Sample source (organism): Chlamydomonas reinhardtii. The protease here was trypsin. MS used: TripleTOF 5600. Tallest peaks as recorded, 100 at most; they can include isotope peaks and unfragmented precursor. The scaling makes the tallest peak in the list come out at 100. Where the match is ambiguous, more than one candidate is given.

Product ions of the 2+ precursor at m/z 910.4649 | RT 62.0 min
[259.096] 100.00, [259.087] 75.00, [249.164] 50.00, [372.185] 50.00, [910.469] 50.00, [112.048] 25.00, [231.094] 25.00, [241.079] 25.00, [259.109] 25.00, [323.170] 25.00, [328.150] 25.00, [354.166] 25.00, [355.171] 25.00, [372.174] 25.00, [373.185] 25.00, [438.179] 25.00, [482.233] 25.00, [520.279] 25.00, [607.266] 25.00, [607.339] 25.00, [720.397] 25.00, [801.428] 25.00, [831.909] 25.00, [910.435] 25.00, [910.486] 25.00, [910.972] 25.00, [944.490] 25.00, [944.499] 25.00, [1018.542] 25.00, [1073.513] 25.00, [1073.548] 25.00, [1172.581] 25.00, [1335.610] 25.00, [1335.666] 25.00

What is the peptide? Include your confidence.
EELIYVESHLSNTSAK (prob. 99%)

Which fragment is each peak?
520.279 (y5) | 720.397 (y7) | 944.490 (y9) | 1073.548 (y10) | 1335.666 (y12) | 259.096 (b2) | 372.174 (b3) | 354.166 (b3-H2O) | 910.469 (parent++) | 910.972 (parent++ isotope)